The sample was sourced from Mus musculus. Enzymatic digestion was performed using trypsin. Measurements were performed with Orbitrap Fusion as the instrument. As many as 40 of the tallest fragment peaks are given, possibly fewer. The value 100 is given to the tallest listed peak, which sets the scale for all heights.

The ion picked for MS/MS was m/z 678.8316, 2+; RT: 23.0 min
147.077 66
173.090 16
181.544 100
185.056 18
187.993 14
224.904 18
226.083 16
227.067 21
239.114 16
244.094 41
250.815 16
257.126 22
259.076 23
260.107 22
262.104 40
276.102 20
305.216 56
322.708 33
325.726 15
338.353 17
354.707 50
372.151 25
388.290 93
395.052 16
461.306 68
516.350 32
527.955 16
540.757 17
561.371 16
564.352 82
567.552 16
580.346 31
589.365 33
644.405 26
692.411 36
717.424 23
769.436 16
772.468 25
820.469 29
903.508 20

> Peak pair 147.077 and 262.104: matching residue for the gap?
Observed difference: 115.027. Matching residue: aspartate (D). Residue mass: 115.027.

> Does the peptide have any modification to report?
Yes, this peptide carries a TMTpro tag on K2 and oxidation on M5.

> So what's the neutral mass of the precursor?
In daltons, 1355.649, from (m/z − 1.00728) × 2.

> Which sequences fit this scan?
MK[TMTpro]QQM[Oxidation]QDQ
Assignment confidence: secure
Alternatives: none

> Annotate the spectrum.
y1 (147.077), y2-18 (244.094), y2 (262.104), tag ion (305.216), y3-18 (372.151), b2 (564.352), b3 (692.411), b4 (820.469), b5-64 (903.508)

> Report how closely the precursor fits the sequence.
Theory gives m/z 678.8322; the error is then -0.9 ppm.

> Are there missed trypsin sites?
Yes; the enzyme missed 1, after K2.

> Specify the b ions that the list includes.
b2, b3 and b4.